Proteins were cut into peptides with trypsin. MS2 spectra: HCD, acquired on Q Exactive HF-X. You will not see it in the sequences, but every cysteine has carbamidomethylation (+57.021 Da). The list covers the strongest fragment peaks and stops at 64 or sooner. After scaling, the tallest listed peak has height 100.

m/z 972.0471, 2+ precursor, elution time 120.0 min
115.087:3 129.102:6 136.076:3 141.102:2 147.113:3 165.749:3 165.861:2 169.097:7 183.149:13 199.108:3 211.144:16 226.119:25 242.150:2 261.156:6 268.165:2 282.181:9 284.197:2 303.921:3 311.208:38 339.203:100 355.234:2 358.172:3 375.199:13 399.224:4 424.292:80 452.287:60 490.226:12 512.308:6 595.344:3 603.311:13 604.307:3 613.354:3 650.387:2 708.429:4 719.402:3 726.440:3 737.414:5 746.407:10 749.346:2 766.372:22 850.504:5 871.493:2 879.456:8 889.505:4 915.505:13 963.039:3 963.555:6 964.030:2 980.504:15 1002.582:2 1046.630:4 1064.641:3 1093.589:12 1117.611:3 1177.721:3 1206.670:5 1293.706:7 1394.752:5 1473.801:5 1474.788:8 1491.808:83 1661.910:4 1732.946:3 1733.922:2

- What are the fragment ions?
  147.113 y1 | 261.156 y2 | 375.199 y3 | 490.226 y4 | 603.311 y5 | 766.372 y6 | 879.456 y7 | 980.504 y8 | 1093.589 y9 | 1206.670 y10 | 1293.706 y11 | 1394.752 y12 | 1491.808 y13 | 746.407 y13++ | 1661.910 y15 | 1732.946 y16 | 915.505 y17++ | 211.144 b2 | 282.181 b3 | 339.203 b4 | 452.287 b5 | 650.387 b7 | 737.414 b8 | 850.504 b9 | 1064.641 b11 | 1177.721 b12 | 129.102 y1-H2O | 358.172 y3-NH3 | 749.346 y6-NH3 | 1473.801 y13-H2O | 1474.788 y13-NH3 | 719.402 b8-H2O | 1046.630 b11-H2O | 183.149 a2 | 311.208 a4 | 424.292 a5 | 963.039 p-H2O++ | 141.102 int. PA-CO | 169.097 int. PA | 199.108 int. PT | 226.119 int. PAG | 242.150 int. AGL | 268.165 int. GLP | 399.224 int. LPTS | 512.308 int. PTSLL | 613.354 int. PTSLLT | 136.076 imm(Y)

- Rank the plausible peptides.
  LPAGLPTSLLTLYLDNNK 0.99

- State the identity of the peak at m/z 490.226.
  The m/z 490.226 peak is y4, meaning the last 4 residues (DNNK), charge 1+.